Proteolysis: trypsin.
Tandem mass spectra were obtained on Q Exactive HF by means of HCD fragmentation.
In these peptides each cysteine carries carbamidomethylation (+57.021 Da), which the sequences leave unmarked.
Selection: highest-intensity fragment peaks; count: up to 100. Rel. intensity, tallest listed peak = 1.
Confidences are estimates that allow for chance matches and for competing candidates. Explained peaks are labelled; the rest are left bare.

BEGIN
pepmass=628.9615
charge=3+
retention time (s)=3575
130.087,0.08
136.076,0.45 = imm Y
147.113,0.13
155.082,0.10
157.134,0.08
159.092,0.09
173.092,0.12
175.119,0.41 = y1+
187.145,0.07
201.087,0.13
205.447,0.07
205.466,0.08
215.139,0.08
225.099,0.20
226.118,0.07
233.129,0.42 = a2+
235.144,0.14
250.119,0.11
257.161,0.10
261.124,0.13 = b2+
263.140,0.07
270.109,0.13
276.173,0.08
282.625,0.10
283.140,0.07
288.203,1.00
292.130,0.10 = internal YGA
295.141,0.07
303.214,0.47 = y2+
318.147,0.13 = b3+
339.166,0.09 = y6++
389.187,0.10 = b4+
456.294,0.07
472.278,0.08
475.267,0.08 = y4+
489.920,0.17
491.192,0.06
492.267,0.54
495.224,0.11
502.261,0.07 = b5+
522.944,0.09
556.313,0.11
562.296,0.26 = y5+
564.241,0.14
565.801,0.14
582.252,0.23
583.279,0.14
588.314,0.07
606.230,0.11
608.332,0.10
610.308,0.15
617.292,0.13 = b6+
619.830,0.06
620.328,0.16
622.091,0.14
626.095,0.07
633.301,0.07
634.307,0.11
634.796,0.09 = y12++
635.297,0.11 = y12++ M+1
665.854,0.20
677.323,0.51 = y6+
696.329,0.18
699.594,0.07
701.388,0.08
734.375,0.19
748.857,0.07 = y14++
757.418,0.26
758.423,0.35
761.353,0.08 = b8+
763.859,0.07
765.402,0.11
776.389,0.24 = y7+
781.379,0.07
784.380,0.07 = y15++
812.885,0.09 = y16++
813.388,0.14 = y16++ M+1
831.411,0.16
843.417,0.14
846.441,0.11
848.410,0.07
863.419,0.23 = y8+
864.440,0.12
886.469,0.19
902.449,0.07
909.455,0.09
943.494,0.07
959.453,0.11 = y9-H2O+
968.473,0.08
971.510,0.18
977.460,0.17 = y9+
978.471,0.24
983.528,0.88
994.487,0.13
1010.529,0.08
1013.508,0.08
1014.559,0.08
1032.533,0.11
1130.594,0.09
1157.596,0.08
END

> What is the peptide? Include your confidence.
1. PYGALDSGFNSVDSGDKR: 0.99

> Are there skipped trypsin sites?
Cleavage was missed after K17, for a total of 1.